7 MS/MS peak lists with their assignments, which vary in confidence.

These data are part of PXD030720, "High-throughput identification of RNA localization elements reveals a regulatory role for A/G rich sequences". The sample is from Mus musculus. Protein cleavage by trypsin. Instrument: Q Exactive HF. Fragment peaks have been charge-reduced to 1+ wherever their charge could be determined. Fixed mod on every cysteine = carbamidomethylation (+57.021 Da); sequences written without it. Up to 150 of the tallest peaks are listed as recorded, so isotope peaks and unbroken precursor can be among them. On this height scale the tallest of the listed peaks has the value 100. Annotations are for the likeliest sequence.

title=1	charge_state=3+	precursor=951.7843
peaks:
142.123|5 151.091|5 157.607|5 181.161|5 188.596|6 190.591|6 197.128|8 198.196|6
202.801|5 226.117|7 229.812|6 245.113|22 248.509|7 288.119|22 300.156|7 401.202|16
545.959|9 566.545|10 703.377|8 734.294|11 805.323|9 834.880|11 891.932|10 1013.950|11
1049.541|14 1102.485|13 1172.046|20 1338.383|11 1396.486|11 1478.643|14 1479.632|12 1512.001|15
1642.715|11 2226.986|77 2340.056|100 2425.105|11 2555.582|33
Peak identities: y6 = 734.294 | y12 = 1478.643 | y19 = 2226.986 | y20 +L = 2340.056 | b4 = 401.202 | b2-H2O = 197.128 | internal PQ = 226.117 | internal TAD = 288.119 | internal ADL = 300.156
Peptide matches:
1. ITADLLSNGIDVYPQKEFDEDAEDR [toss-up]

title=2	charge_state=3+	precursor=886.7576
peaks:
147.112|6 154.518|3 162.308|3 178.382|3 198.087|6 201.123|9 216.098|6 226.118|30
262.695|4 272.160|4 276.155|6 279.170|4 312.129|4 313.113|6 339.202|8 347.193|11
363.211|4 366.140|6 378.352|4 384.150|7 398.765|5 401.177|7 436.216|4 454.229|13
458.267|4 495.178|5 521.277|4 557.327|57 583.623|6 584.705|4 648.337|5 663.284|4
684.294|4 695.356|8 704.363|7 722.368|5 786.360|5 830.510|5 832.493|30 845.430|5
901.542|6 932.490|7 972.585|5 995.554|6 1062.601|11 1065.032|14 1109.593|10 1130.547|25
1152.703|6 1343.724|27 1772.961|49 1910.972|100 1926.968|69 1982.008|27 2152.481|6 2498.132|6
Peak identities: y1 +K = 147.112 | y2 +E = 276.155 | y3 +A = 347.193 | y5 +PI = 557.327 | y5++ = 279.170 | y7 +FK = 832.493 | y9 +MV = 1062.601 | y16 = 1926.968 | y18++ +MA = 1065.032 | b3 +GGT = 216.098 | b5 +NA = 401.177 | b3-H2O = 198.087 | b4-H2O = 312.129 | b4-NH3 = 313.113 | b5-NH3 = 384.150 | internal PQI = 339.202 | internal PQID = 454.229
Peptide matches:
1. GGTNAEMAPQIDYTM(+15.99)MVFKPIAEK [toss-up]
2. GGTNAEM(+15.99)APQIDYTMMVFKPIAEK [long shot]

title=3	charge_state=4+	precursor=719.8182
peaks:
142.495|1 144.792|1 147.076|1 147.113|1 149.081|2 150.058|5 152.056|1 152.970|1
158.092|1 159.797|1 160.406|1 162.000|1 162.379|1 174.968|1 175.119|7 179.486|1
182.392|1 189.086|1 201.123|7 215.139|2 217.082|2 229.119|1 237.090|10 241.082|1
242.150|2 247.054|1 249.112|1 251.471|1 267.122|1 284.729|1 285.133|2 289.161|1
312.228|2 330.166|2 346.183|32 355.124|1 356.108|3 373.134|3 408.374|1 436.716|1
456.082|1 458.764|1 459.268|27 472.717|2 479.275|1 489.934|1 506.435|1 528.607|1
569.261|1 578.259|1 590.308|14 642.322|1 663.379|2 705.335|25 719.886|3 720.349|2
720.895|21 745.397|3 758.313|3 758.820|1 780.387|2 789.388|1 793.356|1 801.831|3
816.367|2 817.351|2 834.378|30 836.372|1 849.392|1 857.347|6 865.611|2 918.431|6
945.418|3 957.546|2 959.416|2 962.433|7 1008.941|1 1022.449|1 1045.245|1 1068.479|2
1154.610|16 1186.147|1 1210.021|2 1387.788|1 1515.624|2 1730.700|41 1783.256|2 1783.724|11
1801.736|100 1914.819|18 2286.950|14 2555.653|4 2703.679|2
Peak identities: y1 +R = 175.119 | y2 +N = 289.161 | y3 +G = 346.183 | y4 +L = 459.268 | y5 +M = 590.308 | y6 +D = 705.335 | y7 +E = 834.378 | y8 +Q = 962.433 | b2 +LT = 215.139 | b3 +D = 330.166 | b15 = 1730.700 | b16 +A = 1801.736 | b17 +L = 1914.819 | b20 +QED = 2286.950 | y1-NH3 = 158.092 | y7-H2O = 816.367 | y7-NH3 = 817.351 | y8-NH3 = 945.418 | y8-H2O++ = 472.717 | b15-NH3++ = 857.347 | b16-H2O = 1783.724 | p+++ = 959.416 | internal TS = 189.086 | internal TD = 217.082 | internal LQ = 242.150 | internal QED-H2O = 355.124 | internal QED = 373.134
Peptide matches:
1. LTDTSKDDENHEESEALQEDMLGNR [very likely]
Mods: none | Share of listed intensity explained: 71% | Cleavages seen: 12 of 24 | Order not shown by the fragments: L1-T2, T4-E15

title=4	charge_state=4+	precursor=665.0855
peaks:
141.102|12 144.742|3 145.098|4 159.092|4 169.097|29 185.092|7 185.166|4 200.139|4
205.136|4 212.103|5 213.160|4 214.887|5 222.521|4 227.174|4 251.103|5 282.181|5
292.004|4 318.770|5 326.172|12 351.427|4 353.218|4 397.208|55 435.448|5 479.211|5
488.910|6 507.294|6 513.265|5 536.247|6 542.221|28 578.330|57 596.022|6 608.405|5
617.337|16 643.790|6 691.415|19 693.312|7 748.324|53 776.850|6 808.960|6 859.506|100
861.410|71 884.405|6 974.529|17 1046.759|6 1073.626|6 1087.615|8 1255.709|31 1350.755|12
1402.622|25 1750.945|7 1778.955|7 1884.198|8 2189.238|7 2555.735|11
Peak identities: y5 = 507.294 | y6 +A = 578.330 | y7 +I = 691.415 | y9 +PA = 859.506 | y10 +D = 974.529 | y11 +L = 1087.615 | y13 +PA = 1255.709 | b4 = 536.247 | b6 +PD = 748.324 | b7 +L = 861.410 | b13 = 1402.622 | y2-H2O = 200.139 | b15-H2O++ = 776.850 | a2 = 251.103 | internal PA-CO = 141.102 | internal PA = 169.097 | internal PS = 185.092 | internal PAL = 282.181 | internal PDL = 326.172 | internal PAIA = 353.218 | internal PALD = 397.208 | internal PSGDGQ = 542.221
Peptide matches:
1. DYTRPDLPSGDGQPALDPAIAAAFAK [very likely]
Mods: none | Share of listed intensity explained: 75% | Cleavages seen: 10 of 25 | Order not shown by the fragments: D1-R4, P5-D6, P8-Q13, P14-A15, P18-A19, A22-K26

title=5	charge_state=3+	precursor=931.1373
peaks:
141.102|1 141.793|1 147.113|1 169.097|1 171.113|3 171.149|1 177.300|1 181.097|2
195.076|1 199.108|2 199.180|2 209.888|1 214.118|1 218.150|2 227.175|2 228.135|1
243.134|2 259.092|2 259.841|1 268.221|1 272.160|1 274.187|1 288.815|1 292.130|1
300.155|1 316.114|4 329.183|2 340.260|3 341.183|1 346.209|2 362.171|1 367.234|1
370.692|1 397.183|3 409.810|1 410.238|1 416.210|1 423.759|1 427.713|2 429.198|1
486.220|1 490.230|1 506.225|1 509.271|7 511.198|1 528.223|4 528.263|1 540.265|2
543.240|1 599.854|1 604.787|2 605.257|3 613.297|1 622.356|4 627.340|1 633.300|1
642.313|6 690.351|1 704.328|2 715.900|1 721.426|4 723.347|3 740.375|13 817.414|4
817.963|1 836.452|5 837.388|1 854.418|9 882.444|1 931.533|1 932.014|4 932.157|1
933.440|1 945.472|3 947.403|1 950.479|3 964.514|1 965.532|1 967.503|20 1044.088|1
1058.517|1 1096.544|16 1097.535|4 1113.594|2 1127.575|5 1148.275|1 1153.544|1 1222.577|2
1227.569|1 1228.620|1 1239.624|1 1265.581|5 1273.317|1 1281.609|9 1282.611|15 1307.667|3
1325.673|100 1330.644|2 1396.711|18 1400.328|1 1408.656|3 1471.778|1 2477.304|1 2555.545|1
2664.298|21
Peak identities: y1 +K = 147.113 | y2 +A = 218.150 | y3 +Q = 346.209 | y4 +Y = 509.271 | y5 +L = 622.356 | y6 +V = 721.426 | y7 +D = 836.452 | y8 +Q = 964.514 | y9 +Y = 1127.575 | y10 +T = 1228.620 | y11 +P = 1325.673 | y12 +A = 1396.711 | b4 = 397.183 | b5 +M = 528.223 | b7 +LV = 740.375 | b8 +N = 854.418 | b9 +L = 967.503 | b10 +E = 1096.544 | b12 +EG = 1282.611 | y3-NH3 = 329.183 | y11-H2O = 1307.667 | y12-NH3++ = 690.351 | b2-NH3 = 195.076 | b5-NH3 = 511.198 | b7-NH3 = 723.347 | b8-NH3 = 837.388 | b9-NH3 = 950.479 | b12-NH3 = 1265.581 | internal AP-CO = 141.102 | internal AP = 169.097 | internal GL = 171.113 | internal PT-H2O = 181.097 | internal PT = 199.108 | internal VN = 214.118 | internal NL = 228.135 | internal LE = 243.134 | internal EE = 259.092 | internal YQ = 292.130 | internal EGL = 300.155 | internal EEG = 316.114 | internal PTY = 362.171 | internal LEEG = 429.198 | internal NLEE = 486.220 | internal PTYQ = 490.230 | internal YQDV = 506.225 | internal PTYQD = 605.257 | internal PTYQDV = 704.328
Peptide matches:
1. NPNAMLVNLEEGLAPTYQDVLYQAK [near certain]
Mods: none | Share of listed intensity explained: 73% | Cleavages seen: 19 of 24 | Order not shown by the fragments: N1-A4, L6-V7, E11-G12

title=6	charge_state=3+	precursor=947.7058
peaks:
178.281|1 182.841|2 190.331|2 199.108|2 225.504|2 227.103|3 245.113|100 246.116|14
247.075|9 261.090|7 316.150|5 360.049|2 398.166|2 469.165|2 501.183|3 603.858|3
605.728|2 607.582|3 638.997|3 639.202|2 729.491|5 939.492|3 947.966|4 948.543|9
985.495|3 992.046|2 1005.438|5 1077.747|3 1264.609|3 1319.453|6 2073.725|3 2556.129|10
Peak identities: y2 +PE = 245.113 | y3 +A = 316.150 | b2 +DM = 247.075 | b12 = 1319.453 | y2-H2O = 227.103 | internal ME = 261.090 | internal PENG = 398.166 | y2 isotope = 246.116
Peptide matches:
1. DMYMEAEGGDGYMAPENGYLMEAAPE [toss-up]

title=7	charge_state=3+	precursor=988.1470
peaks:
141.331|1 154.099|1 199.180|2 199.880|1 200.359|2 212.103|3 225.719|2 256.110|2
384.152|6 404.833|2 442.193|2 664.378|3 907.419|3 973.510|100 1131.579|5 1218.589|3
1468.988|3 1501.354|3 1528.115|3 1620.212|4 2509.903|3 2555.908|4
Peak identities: y6 = 664.378 | y9 +PPD = 973.510 | y11 +GT = 1131.579 | b11 = 1218.589 | a2 = 199.180 | internal PN = 212.103 | internal PNGD = 384.152 | internal PSEAG = 442.193
Peptide matches:
1. LLPNGDYLNMSPSEAGTAGTPPDFSAALR [toss-up]